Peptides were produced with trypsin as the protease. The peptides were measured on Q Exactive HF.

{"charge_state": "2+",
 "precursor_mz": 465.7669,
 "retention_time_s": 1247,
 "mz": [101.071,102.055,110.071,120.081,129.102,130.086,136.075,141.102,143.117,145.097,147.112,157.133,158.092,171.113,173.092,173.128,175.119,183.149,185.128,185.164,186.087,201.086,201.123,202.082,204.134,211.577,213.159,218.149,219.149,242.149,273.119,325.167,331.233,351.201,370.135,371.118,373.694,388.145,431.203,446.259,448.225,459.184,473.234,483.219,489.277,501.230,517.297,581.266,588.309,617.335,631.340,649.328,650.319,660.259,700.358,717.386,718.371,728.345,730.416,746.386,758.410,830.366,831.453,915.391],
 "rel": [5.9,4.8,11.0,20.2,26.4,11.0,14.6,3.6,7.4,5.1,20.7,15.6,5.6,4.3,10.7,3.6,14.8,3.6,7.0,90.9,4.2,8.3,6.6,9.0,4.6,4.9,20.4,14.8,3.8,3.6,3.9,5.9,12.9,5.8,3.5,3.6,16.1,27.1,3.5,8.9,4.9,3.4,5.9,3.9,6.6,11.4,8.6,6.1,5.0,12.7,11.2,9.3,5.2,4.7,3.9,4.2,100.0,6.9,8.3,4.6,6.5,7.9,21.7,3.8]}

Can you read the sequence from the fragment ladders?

With m/z 465.7669 and charge 2+, the precursor has a neutral mass of 929.519 Da.

Take water plus a proton (19.018) as the start and read the y series from the C-terminus:
y1 147.112: +128.094 = K
y2 218.149: +71.037 = A
y3 331.233: +113.084 = L/I
y4 446.259: +115.026 = D
y5 517.297: +71.038 = A
y6 631.340: +114.043 = N
y7 718.371: +87.031 = S
y8 831.453: +113.082 = L/I
Whole peptide (MH+) minus the last y ion: 99.07 = V

VLSNADIAK, calculated mass 929.518 Da, is the peptide that was matched. The steps do not tell L from I, so the letters chosen there are not shown by the ladders.

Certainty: very strong
Assignments: 129.10 is y1-H2O, 130.09 is y1-NH3, 147.11 is y1, 157.13 is internal-IA-CO, 158.09 is internal-NA-CO, 185.13 is internal-IA, 185.16 is a2, 186.09 is internal-NA, 201.12 is y2-NH3, 202.08 is internal-SN, 213.16 is b2, 218.15 is y2, 273.12 is internal-SNA, 331.23 is y3, 388.15 is internal-SNAD, 446.26 is y4, 517.30 is y5, 631.34 is y6, 700.36 is y7-H2O, 718.37 is y7, 831.45 is y8